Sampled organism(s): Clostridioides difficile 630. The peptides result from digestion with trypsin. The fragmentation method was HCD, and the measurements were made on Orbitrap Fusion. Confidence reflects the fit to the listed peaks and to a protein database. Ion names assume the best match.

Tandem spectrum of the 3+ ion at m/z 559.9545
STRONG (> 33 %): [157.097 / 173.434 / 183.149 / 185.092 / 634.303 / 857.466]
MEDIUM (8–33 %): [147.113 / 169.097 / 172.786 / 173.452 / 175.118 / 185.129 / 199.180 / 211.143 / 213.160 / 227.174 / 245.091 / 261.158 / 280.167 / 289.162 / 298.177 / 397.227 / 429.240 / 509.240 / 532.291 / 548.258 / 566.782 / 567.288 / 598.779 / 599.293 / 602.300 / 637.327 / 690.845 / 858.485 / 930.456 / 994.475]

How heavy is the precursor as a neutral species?
1676.842 Da = 3 × (m/z − 1.00728).

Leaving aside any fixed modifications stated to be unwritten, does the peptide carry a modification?
Modified: yes (oxidation on M13).

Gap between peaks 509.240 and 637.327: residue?
gap=128.087; residue=lysine (K); residue mass=128.095

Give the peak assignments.
y_1 at 147.113 | a_2 at 157.097 | b_2 at 185.092 | y_2 at 261.158 | b_3-H2O at 280.167 | b_3 at 298.177 | y_4 at 509.240 | y_9^2 at 548.258 | y_10-CH4SO^2 at 566.782 | y_10^2 at 598.779 | y_11-CH4SO^2 at 602.300 | y_11^2 at 634.303 | y_5 at 637.327 | y_12^2 at 690.845 | y_8 at 994.475

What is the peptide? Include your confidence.
1) SPIIATTNNEKTM[+15.9949]NK: almost certain

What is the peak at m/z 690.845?
The ion y_12^2 accounts for m/z 690.845: the last 12 residues (IATTNNEKTMNK), charge 2+.

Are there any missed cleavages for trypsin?
1, namely after K11.

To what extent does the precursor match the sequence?
The calculated m/z comes out at 559.9541, for an error of +0.8 ppm.